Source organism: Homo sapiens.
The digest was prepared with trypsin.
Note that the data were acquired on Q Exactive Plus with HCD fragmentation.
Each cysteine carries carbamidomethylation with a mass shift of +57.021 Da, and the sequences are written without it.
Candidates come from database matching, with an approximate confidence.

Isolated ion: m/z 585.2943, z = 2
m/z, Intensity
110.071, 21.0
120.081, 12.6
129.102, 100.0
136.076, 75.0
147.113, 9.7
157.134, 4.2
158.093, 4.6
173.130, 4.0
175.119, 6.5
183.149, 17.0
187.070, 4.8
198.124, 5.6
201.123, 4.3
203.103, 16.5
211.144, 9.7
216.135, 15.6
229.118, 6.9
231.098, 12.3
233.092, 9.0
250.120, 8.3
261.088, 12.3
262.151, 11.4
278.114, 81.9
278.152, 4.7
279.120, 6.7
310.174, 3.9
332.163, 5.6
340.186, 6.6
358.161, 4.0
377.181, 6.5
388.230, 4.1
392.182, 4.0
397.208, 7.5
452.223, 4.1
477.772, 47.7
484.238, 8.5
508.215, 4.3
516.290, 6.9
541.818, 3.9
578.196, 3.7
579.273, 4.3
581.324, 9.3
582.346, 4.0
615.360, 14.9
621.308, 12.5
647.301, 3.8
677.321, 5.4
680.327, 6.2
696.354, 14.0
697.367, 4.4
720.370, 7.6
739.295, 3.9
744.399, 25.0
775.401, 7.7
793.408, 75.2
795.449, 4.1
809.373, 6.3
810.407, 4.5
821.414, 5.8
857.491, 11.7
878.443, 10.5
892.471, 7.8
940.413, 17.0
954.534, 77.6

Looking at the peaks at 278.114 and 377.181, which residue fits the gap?
The observed gap, 99.067, agrees with the residue mass of valine (V), 99.068.

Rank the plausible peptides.
YNVPN(+0.98)SAIYK (prob. 99%)

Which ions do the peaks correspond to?
147.113  y1 +K
310.174  y2 +Y
581.324  y5 +SAI
696.354  y6 +N(+0.98)
793.408  y7 +P
397.208  y7++
892.471  y8 +V
278.114  b2 +YN
377.181  b3 +V
129.102  y1-H2O
775.401  y7-H2O
261.088  b2-NH3
250.120  a2
484.238  int. PN(+0.98)SAI
647.301  int. PN(+0.98)SAIY
136.076  immonium Y

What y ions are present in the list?
y1, y2, y5, y6, y7 and y8.

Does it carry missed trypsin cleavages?
None.